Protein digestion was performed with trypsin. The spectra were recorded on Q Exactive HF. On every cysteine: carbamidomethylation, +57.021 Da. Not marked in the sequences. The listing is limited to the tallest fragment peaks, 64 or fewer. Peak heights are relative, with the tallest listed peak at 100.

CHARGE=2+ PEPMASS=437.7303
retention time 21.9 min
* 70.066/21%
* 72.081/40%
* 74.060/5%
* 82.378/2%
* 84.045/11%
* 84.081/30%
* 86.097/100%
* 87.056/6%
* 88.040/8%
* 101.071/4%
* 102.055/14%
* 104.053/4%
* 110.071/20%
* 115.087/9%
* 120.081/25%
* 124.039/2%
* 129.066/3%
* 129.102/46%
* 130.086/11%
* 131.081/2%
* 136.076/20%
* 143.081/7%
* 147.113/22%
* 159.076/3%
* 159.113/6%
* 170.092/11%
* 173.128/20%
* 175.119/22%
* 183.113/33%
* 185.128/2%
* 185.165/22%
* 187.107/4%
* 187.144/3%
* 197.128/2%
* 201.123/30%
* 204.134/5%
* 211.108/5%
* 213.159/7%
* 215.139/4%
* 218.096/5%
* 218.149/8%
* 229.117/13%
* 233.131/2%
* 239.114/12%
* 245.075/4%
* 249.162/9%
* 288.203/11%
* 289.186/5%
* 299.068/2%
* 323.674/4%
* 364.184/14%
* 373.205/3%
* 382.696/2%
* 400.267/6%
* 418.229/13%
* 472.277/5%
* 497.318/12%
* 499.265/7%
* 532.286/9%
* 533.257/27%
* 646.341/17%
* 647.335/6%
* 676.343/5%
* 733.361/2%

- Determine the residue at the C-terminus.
  That is lysine (K).

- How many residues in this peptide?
  8 residues.

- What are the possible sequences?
  EVLDEAAK
Certainty: 99%
Next best: none

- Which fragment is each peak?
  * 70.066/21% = ?
* 72.081/40% = immonium V
* 74.060/5% = ?
* 82.378/2% = ?
* 84.045/11% = immonium E-H2O
* 84.081/30% = immonium K-NH3
* 86.097/100% = immonium L/I
* 87.056/6% = ?
* 88.040/8% = immonium D
* 101.071/4% = ?
* 102.055/14% = a1
* 104.053/4% = ?
* 110.071/20% = ?
* 115.087/9% = ?
* 120.081/25% = ?
* 124.039/2% = ?
* 129.066/3% = ?
* 129.102/46% = y1-H2O
* 130.086/11% = y1-NH3
* 131.081/2% = ?
* 136.076/20% = ?
* 143.081/7% = ?
* 147.113/22% = y1
* 159.076/3% = ?
* 159.113/6% = ?
* 170.092/11% = ?
* 173.128/20% = ?
* 175.119/22% = ?
* 183.113/33% = ?
* 185.128/2% = ?
* 185.165/22% = ?
* 187.107/4% = ?
* 187.144/3% = ?
* 197.128/2% = ?
* 201.123/30% = a2
* 204.134/5% = ?
* 211.108/5% = b2-H2O
* 213.159/7% = ?
* 215.139/4% = ?
* 218.096/5% = ?
* 218.149/8% = y2
* 229.117/13% = b2
* 233.131/2% = ?
* 239.114/12% = ?
* 245.075/4% = ?
* 249.162/9% = ?
* 288.203/11% = ?
* 289.186/5% = y3
* 299.068/2% = ?
* 323.674/4% = y6++
* 364.184/14% = ?
* 373.205/3% = y7++
* 382.696/2% = ?
* 400.267/6% = ?
* 418.229/13% = y4
* 472.277/5% = ?
* 497.318/12% = ?
* 499.265/7% = ?
* 532.286/9% = ?
* 533.257/27% = y5
* 646.341/17% = y6
* 647.335/6% = ?
* 676.343/5% = ?
* 733.361/2% = ?

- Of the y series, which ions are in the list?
  y1, y2, y3, y4, y5, y6 and y7.

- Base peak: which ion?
  The peak at m/z 86.097 is the ion immonium L/I, which here means the immonium ion of leucine or isoleucine.

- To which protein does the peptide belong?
  Methionine aminopeptidase (100122741, A0A7M7LRJ1), residues 137 to 144.

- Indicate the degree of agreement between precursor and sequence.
  Theoretical m/z 437.7295; mass error +1.9 ppm.